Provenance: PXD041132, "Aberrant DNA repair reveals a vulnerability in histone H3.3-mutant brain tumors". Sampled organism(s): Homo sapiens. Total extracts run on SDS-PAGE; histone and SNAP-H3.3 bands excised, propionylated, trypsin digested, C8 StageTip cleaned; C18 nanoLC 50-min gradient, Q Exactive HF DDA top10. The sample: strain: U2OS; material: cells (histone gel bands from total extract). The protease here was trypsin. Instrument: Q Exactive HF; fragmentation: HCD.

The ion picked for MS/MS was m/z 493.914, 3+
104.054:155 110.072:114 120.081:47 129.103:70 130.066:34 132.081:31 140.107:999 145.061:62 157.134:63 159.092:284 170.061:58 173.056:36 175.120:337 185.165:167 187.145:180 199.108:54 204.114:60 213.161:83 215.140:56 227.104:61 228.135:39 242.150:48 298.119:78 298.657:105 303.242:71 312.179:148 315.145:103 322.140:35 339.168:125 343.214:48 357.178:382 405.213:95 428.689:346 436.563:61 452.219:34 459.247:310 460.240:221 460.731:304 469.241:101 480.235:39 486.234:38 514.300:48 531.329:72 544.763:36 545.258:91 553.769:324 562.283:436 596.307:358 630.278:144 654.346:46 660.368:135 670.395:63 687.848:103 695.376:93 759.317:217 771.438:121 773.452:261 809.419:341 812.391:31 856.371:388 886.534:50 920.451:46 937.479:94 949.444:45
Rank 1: DGK[Propionyl]WQNVHFHR
P(correct): 90%
Modifications: propionylation on K3
Theoretical neutral mass: 1478.7167 Da
Matched intensity: 48%
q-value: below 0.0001
Protein match: Calcium/calmodulin-dependent protein kinase type II subunit delta (CAMK2D, Q13557)
Protein positions: 459-469
Neutral mass: 1478.720 Da
Marked peaks: 175.120 -> y1 | 312.179 -> y2 | 459.247 -> y3 | 596.307 -> y4 | 298.657 -> y4(2+) | 695.376 -> y5 | 809.419 -> y6 | 405.213 -> y6(2+) | 937.479 -> y7 | 469.241 -> y7(2+) | 562.283 -> y8(2+) | 654.346 -> y9(2+) | 436.563 -> y9(3+) | 173.056 -> b2 | 357.178 -> b3 | 920.451 -> y7-NH3 | 460.731 -> y7-NH3(2+) | 553.769 -> y8-NH3(2+) | 339.168 -> b3-H2O | 145.061 -> a2 | 242.150 -> int(GK[Propionyl]) | 315.145 -> int(WQ) | 110.072 -> imm. H | 120.081 -> imm. F | 159.092 -> imm. W